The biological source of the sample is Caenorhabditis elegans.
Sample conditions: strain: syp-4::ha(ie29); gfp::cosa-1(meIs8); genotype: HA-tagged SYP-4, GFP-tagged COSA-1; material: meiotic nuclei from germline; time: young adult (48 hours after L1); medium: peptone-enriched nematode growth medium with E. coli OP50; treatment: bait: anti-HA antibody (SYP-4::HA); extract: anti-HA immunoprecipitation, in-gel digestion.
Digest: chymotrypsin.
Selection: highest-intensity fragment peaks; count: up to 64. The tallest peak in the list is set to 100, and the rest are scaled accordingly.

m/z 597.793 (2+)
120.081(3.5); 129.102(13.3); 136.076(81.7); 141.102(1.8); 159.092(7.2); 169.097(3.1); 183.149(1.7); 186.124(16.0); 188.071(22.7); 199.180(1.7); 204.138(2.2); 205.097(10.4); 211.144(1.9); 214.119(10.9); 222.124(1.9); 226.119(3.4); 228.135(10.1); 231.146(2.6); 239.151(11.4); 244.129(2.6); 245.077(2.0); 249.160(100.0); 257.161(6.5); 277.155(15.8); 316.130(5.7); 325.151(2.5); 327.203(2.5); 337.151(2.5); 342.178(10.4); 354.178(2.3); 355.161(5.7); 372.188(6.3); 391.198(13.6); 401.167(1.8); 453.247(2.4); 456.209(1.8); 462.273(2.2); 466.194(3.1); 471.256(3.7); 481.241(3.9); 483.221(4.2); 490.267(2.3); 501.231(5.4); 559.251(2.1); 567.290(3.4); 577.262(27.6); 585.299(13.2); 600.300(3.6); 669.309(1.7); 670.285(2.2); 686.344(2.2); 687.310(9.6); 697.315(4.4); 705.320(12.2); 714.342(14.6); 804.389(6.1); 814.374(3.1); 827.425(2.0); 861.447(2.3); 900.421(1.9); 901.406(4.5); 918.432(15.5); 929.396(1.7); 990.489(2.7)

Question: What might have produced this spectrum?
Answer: YINVQKDEW 0.99

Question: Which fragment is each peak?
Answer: 249.160 = a2, 136.076 = Imm-Y, 577.262 = y4, 186.124 = NV-CO internal, 277.155 = b2, 918.432 = y7, 391.198 = b3, 705.320 = y5, 214.119 = NV internal, 342.178 = NVQ internal, 205.097 = y1, 228.135 = IN internal, 687.310 = y5-H2O, 159.092 = Imm-W, 257.161 = QK internal, 372.188 = QKD internal, 804.389 = y6, 316.130 = y2-H2O, 501.231 = QKDE internal, 901.406 = y7-NH3, 471.256 = VQKD internal, 990.489 = b8, 244.129 = KD internal, 327.203 = INV internal, 490.267 = b4, 861.447 = b7, 462.273 = a4, 559.251 = y4-H2O, 245.077 = DE internal, 900.421 = y7-H2O

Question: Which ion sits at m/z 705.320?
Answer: m/z 705.320 is identified as y5, representing the last 5 residues (QKDEW), charge 1+.

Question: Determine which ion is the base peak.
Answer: m/z 249.160 corresponds to a2, i.e. the first 2 residues (YI), charge 1+, minus CO.

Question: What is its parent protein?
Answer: Eukaryotic initiation factor 4A (inf-1, P27639), residues 246 to 254; it is shared, with other genes numbering 1.

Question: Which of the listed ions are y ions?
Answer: y1, y4, y5, y6 and y7.